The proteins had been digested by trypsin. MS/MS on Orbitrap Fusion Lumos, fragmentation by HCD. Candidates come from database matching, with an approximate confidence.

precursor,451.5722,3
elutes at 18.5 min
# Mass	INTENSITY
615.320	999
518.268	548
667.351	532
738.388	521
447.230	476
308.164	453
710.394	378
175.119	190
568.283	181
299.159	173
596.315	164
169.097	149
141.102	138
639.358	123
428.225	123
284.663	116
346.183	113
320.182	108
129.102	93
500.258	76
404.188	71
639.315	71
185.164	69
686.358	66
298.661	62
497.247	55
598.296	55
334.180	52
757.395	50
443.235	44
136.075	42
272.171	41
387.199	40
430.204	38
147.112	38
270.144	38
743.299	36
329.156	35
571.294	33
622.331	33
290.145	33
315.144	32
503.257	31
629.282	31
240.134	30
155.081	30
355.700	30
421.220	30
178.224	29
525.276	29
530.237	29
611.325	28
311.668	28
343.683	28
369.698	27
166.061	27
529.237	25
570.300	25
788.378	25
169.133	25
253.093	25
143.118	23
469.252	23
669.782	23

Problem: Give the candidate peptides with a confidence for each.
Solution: VGRDPAAAPATGNR [99%]

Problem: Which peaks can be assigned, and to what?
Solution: 175.12 (y1), 346.18 (y3), 447.23 (y4), 518.27 (y5), 615.32 (y6), 308.16 (y6++), 686.36 (y7), 343.68 (y7++), 757.40 (y8), 428.23 (b4), 525.28 (b5), 596.32 (b6), 298.66 (b6++), 667.35 (b7), 334.18 (b7++), 738.39 (b8), 369.70 (b8++), 329.16 (y3-NH3), 430.20 (y4-NH3), 500.26 (y5-H2O), 598.30 (y6-NH3), 299.16 (y6-H2O++), 290.15 (b6-NH3++), 129.10 (a2), 639.36 (a7), 710.39 (a8), 141.10 (PA-CO internal), 169.10 (PA internal), 240.13 (PAA internal), 270.14 (PAT internal)

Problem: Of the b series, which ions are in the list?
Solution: b4, b5, b6, b7 and b8.

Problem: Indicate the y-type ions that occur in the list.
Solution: y1, y3, y4, y5, y6, y7 and y8.

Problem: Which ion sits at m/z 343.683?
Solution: Assignment for m/z 343.683: y7++, i.e. the last 7 residues (APATGNR), charge 2+.

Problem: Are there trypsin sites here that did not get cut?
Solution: n = 1; after R3.